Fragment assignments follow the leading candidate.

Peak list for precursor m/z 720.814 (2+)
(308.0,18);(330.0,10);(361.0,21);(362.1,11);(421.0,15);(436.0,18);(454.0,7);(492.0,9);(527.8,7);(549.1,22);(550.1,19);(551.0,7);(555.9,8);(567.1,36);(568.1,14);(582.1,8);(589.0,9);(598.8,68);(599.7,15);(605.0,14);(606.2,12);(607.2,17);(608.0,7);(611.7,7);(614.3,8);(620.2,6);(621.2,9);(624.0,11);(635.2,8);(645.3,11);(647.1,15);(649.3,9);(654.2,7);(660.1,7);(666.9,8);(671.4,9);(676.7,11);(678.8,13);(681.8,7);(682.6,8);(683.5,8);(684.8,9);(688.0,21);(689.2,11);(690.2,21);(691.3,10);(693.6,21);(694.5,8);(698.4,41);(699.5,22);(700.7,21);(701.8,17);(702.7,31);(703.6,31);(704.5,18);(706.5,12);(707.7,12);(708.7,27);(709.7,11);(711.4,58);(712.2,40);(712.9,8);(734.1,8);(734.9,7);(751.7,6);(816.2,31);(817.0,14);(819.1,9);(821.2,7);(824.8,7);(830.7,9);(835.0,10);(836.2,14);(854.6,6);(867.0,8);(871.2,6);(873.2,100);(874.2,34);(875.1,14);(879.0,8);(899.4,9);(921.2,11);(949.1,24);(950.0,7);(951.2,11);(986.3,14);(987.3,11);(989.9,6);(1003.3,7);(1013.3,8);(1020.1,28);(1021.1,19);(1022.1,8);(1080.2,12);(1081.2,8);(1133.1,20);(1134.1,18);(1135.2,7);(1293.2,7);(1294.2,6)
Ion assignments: 361.0 (y2), 605.0 (y4), 734.1 (y5), 835.0 (y6), 949.1 (y7), 1020.1 (y8), 1133.1 (y9), 567.1 (y9(2+)), 1293.2 (y10), 647.1 (y10(2+)), 308.0 (b2), 421.0 (b3), 492.0 (b4), 836.2 (b7), 1080.2 (b9), 1003.3 (y8-17), 589.0 (b5-17), 819.1 (b7-17), 711.4 (p-18(2+)), 950.0 (y7 13C), 1021.1 (y8 13C), 1081.2 (b9 13C), 1294.2 (y10 13C)
Peptide matches: {"FC[Carbamidomethyl]IANTEEDWR": "99%"}
Elemental formula: C62H89N17O21S
Calculated monoisotopic mass: 1439.6140 Da
Bonds covered: 8 of 10
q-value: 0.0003

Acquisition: Enzyme: trypsin. Note that fragmentation was by CID. Fragments were measured at unit resolution, so match them within 0.5 m/z.